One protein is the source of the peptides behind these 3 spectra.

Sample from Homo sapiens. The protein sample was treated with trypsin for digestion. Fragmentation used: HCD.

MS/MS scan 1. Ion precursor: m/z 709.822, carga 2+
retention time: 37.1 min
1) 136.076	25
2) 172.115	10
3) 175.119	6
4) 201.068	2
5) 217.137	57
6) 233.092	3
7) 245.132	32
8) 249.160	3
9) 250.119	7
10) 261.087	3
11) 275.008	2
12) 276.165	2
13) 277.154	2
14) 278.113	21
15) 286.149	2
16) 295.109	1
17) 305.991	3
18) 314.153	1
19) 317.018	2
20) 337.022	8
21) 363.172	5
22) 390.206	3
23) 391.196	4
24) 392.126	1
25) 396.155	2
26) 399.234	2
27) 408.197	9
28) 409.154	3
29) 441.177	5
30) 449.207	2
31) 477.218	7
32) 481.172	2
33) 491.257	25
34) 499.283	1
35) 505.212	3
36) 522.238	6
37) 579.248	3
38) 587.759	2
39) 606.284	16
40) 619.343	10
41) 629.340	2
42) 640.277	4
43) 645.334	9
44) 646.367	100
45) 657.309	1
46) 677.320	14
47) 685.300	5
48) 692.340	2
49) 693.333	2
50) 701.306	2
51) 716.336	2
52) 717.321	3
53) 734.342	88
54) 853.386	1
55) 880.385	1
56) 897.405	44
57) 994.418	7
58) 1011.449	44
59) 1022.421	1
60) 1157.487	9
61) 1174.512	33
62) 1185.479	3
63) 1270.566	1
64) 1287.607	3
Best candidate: MLYNYGADTNTR (0.99)
Assignments:
y_1: 175.119
y_2: 276.165
y_3: 390.206
y_4: 491.257
y_5: 606.284
y_6: 677.320
y_7: 734.342
y_8: 897.405
y_8++: 449.207
y_9: 1011.449
y_10: 1174.512
y_10++: 587.759
y_11: 1287.607
b_2: 245.132
b_3: 408.197
b_4: 522.238
b_5: 685.300
y_7-H2O: 716.336
y_7-NH3: 717.321
y_8-NH3: 880.385
y_9-NH3: 994.418
y_10-NH3: 1157.487
y_10-NH3++: 579.248
y_11-NH3: 1270.566
b_4-NH3: 505.212
a_2: 217.137
a_5: 657.309
p-NH3++: 701.306
internal LY-CO: 249.160
internal YN-CO: 250.119
internal LY: 277.154
internal YN: 278.113
internal LYN: 391.196
internal YNY: 441.177
immonium Y: 136.076

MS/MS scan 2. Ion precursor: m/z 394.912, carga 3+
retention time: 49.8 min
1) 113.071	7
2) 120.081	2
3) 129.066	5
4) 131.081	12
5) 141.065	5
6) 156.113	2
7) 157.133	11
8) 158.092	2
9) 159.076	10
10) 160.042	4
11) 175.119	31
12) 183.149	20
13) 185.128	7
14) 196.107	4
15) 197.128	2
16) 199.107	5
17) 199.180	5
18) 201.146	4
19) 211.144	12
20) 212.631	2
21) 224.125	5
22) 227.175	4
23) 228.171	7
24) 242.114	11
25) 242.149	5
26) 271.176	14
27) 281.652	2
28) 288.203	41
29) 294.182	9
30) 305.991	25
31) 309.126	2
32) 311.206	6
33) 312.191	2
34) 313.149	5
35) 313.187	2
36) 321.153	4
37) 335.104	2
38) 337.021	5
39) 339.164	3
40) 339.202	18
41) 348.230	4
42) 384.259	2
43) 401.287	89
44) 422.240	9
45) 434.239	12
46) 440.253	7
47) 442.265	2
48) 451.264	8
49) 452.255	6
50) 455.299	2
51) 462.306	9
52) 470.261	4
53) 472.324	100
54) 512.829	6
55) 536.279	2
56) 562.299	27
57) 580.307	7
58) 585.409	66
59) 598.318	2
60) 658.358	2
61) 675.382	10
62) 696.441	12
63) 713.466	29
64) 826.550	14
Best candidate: GTTPLQLAIIR (0.99)
Assignments:
y_1: 175.119
y_2: 288.203
y_3: 401.287
y_3++: 201.146
y_4: 472.324
y_5: 585.409
y_6: 713.466
y_7: 826.550
y_8++: 462.306
y_9++: 512.829
b_2: 159.076
b_5: 470.261
b_6: 598.318
y_1-NH3: 158.092
y_2-NH3: 271.176
y_3-NH3: 384.259
y_4-NH3: 455.299
y_6-NH3: 696.441
b_2-H2O: 141.065
b_3-H2O: 242.114
b_4-H2O: 339.164
b_5-H2O: 452.255
b_6-H2O: 580.307
a_2: 131.081
a_5: 442.265
internal LA-CO: 157.133
internal PL-CO: 183.149
internal LA: 185.128
internal TP: 199.107
internal II-CO: 199.180
internal PL: 211.144
internal II: 227.175
internal LQ: 242.149
internal TPL-H2O: 294.182
internal TPL: 312.191
internal QLA: 313.187
internal PLQ: 339.202
internal TPLQ: 440.253

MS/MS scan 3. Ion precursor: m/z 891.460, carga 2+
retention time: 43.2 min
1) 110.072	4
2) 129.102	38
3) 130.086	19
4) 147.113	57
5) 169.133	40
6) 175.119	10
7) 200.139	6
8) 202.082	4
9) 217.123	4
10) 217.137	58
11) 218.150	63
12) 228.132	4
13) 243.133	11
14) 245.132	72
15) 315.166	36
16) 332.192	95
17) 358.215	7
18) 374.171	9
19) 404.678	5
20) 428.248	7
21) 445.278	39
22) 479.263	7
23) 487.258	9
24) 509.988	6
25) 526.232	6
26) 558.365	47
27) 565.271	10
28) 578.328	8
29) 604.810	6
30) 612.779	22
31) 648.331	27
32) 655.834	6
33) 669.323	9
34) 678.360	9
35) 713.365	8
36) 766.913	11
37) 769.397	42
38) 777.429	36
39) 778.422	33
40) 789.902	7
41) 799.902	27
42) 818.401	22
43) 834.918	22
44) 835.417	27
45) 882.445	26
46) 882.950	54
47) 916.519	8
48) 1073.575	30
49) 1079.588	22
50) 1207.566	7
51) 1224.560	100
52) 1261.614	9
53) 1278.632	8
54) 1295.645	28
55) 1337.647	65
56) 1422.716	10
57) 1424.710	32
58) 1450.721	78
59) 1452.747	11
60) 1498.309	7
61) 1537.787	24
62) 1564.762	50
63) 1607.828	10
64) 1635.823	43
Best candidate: LMLESEYRSDIINAK (0.99)
Assignments:
y_1: 147.113
y_2: 218.150
y_3: 332.192
y_4: 445.278
y_5: 558.365
y_8: 916.519
y_9: 1079.588
y_10++: 604.810
y_11: 1295.645
y_11++: 648.331
y_12: 1424.710
y_13: 1537.787
y_13++: 769.397
y_14++: 834.918
b_2: 245.132
b_3: 358.215
b_4: 487.258
b_10: 1224.560
b_10++: 612.779
b_11: 1337.647
b_11++: 669.323
b_12: 1450.721
b_13: 1564.762
b_14: 1635.823
b_14++: 818.401
y_1-H2O: 129.102
y_1-NH3: 130.086
y_2-H2O: 200.139
y_3-NH3: 315.166
y_4-NH3: 428.248
y_11-NH3: 1278.632
a_2: 217.137
p-H2O++: 882.445
p-NH3++: 882.950
internal IN: 228.132
internal LE: 243.133
internal MLE: 374.171
y_14++ isotope: 835.417

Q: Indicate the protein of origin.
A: Ankyrin repeat and SOCS box protein 7 (ASB7, Q9H672).

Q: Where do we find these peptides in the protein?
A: LMLESEYRSDIINAK (99-113), GTTPLQLAIIR (150-160), MLYNYGADTNTR (232-243).

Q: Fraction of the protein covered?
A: Residues covered: 38; residues in the protein: 318; coverage: 12%.